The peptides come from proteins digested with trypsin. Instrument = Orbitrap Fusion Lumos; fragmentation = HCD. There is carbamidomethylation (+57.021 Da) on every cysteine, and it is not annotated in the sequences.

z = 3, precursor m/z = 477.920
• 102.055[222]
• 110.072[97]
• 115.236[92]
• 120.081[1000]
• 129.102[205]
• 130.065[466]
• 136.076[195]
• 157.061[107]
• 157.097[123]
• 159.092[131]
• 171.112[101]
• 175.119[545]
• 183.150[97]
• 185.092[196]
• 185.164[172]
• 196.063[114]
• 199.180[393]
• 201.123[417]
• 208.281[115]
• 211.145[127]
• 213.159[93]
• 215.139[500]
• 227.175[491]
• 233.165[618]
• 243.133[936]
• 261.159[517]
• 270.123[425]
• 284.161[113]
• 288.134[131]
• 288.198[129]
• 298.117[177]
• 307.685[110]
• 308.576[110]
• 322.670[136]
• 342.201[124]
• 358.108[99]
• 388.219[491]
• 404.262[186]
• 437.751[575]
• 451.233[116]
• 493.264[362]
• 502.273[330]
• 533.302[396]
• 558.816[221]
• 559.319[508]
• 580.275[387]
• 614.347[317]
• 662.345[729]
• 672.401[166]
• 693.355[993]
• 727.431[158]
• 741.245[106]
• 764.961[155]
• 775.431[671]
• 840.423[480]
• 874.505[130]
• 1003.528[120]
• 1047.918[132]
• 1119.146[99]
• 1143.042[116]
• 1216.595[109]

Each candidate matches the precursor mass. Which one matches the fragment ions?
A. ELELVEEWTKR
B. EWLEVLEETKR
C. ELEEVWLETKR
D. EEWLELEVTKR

EWLEVLEETKR, option B.

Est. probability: 0.99
Annotated peaks:
102.055 a1
159.092 imm(W)
175.119 y1
288.134 a2
298.117 b2-H2O
322.670 y5-H2O²⁺
342.201 int. LEV
388.219 y6²⁺
404.262 y3
437.751 y7²⁺
493.264 y8-H2O²⁺
502.273 y8²⁺
533.302 y4
558.816 y9²⁺
662.345 y5
775.431 y6
874.505 y7
1003.528 y8